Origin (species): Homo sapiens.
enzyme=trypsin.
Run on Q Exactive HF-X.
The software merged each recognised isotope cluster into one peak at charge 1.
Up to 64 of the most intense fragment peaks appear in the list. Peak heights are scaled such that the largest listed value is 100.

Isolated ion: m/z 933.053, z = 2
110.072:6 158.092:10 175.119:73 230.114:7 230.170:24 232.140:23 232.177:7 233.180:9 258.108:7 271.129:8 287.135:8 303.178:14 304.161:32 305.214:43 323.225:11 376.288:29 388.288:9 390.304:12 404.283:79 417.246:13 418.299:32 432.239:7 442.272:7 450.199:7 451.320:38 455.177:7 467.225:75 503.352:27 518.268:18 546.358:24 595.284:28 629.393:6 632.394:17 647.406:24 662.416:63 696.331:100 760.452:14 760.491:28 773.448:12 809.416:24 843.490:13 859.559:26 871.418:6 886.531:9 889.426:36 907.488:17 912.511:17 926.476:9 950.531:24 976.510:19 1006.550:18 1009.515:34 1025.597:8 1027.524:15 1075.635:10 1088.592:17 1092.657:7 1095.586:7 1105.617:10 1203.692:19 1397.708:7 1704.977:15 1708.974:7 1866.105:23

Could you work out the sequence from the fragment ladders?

A neutral mass of 1864.091 Da follows from the precursor at m/z 933.053 with charge 2+.

y ions in order from the C-terminus, measured from water plus a proton (19.018):
y1 451.320: +432.302 = K(+304.21)
y3 662.416: +211.096 = a gap, perhaps N + P
y ion 1006.550: +344.134 = a gap, left open
y ion 1105.617: +99.067 = V
Delta (MH+ - last y): 759.48 = a gap, left open

Here is the b series, read from the N-terminus and starting from a proton (1.007):
b1 418.299: +417.292 = L/I with the terminal +304.21
b2 546.358: +128.059 = Q
b3 647.406: +101.048 = T
b4 760.491: +113.085 = L/I
b5 859.559: +99.068 = V
b7 1075.635: +216.076 = a gap, perhaps D + T, or E + S
b8 1203.692: +128.057 = Q
Whole peptide (MH+, less water) minus the last b ion: 643.40 = a gap, left open

Result: [TMTpro]-LQTLV<gap 216.076>Q<gap 211.096>K[TMTpro], incomplete where a mass is shown. I and L are not distinguished.

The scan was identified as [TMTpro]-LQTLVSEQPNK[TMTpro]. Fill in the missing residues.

- SE: calculated 216.075, observed 216.076
- PN: calculated 211.096, observed 211.096
The whole peptide comes to 1864.092 Da, against 1864.091 measured.

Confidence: almost certain
Fragment assignments: 305.214 = intact tag | 390.304 = a1 | 418.299 = b1 | 451.320 = y1 | 546.358 = b2 | 629.393 = b3-H2O | 647.406 = b3 | 662.416 = y3 | 760.491 = b4 | 773.448 = y4-NH3 | 859.559 = b5 | 1006.550 = y6 | 1075.635 = b7 | 1088.592 = y7-NH3 | 1105.617 = y7 | 1203.692 = b8